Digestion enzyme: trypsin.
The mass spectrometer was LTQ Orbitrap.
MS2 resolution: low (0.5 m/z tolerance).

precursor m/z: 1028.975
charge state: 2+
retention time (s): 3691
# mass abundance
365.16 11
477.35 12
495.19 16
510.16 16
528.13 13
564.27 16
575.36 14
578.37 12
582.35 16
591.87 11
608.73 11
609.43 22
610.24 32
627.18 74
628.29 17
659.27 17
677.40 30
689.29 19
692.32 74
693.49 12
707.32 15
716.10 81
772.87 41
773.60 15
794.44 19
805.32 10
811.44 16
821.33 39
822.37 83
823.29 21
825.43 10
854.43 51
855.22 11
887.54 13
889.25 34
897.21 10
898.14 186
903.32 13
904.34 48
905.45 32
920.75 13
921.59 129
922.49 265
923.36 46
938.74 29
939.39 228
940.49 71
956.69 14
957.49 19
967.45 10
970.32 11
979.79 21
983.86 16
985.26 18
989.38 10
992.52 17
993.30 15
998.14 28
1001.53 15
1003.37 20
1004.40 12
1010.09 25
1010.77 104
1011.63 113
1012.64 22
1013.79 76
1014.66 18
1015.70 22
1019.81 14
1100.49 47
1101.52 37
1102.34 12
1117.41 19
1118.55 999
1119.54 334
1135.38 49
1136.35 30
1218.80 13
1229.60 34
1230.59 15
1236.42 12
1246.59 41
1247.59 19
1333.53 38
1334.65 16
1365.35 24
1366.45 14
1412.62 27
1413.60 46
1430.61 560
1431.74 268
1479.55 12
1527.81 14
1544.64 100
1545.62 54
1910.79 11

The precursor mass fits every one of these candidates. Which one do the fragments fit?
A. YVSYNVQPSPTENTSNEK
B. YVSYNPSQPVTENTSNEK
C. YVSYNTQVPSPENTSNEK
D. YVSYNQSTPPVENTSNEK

B: YVSYNPSQPVTENTSNEK.

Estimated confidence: 99%
Ions assigned:
1118.55	y10
1430.61	y13
1119.54	y10 isotope
1431.74	y13 isotope
922.49	y8 or b8-17
939.39	b8
898.14	y16^2+
1544.64	y14
716.10	y13^2+
627.18	b5
692.32	y6
940.49	b8 isotope
1545.62	y14 isotope
854.43	y15^2+
1135.38	b10
904.34	y8-18
1100.49	y10-18
1413.60	y13-17
1246.59	y11
772.87	y14^2+
821.33	y7
1333.53	y12
1229.60	y11-17
610.24	b5-17
1136.35	b10 isotope
1412.62	y13-18
1247.59	y11 isotope
628.29	b5 isotope
1334.65	y12 isotope
1230.59	y11-17 isotope
693.49	y6 isotope